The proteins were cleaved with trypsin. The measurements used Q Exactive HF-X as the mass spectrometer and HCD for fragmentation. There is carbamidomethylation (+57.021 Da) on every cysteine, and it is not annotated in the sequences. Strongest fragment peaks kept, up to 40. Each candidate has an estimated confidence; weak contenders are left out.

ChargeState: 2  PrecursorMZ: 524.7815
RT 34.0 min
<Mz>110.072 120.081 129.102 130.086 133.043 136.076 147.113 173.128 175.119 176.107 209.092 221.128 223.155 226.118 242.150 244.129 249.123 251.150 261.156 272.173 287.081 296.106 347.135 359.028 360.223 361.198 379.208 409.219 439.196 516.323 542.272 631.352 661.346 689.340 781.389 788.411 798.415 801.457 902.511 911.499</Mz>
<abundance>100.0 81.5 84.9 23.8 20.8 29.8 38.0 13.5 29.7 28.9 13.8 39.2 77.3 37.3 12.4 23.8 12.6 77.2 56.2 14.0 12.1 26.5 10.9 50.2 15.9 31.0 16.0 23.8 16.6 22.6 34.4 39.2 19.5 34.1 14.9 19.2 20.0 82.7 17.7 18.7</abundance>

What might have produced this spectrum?
HLQYFVNK [99%]

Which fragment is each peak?
110.07 Imm-H
129.10 y1-H2O
120.08 Imm-F
223.16 a2
251.15 b2
261.16 y2
147.11 y1
542.27 b4
689.34 b5
361.20 b3-H2O
136.08 Imm-Y
244.13 y2-NH3
130.09 y1-NH3
798.42 y6
661.35 a5
788.41 b6
911.50 y7
439.20 int(QYF)
379.21 b3
360.22 y3
781.39 y6-NH3
242.15 int(LQ)

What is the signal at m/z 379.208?
Ion: b3. m/z: 379.208. Corresponds to the first 3 residues (HLQ), charge 1+.